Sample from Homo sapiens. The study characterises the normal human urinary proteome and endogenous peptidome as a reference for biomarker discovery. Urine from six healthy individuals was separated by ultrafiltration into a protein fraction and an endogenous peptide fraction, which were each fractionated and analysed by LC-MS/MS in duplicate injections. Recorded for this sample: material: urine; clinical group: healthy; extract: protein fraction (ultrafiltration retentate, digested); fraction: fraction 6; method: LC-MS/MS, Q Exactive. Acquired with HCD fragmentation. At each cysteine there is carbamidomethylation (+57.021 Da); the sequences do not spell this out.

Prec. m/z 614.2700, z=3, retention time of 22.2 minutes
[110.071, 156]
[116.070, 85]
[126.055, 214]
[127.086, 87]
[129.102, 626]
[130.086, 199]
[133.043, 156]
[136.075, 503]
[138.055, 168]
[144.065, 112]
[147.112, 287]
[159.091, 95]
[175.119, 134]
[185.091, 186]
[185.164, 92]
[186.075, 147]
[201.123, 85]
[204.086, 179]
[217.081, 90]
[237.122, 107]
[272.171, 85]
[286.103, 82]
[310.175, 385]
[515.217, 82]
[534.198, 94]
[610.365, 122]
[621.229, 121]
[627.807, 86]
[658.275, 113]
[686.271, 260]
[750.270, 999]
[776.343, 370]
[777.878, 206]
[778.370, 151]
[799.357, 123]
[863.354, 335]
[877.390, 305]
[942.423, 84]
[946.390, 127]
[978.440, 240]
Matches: {"M(ox)RDDSELTTYSSEYK": "99%"}
Mods: oxidation on M1 | Elemental formula: C76H117N19O32S | Monoisotopic mass: 1839.7833 Da | Bond coverage: 9 of 14 | From protein: Protein sidekick-1 (SDK1, Q7Z5N4) | Protein positions: 139-153 | Organism: Homo sapiens | Precursor neutral mass: 1839.788 Da
Identified fragments: y1-H2O (129.102), y1-NH3 (130.086), imm(Y) (136.075), y1 (147.112), internal-SE (217.081), y2 (310.175), b4 (534.198), b5 (621.229), b11(2+) (658.275), b6-CH4SO (686.271), b6 (750.270), y6 (776.343), b7-CH4SO (799.357), b7 (863.354), y7 (877.390), b8-H2O (946.390), y8 (978.440)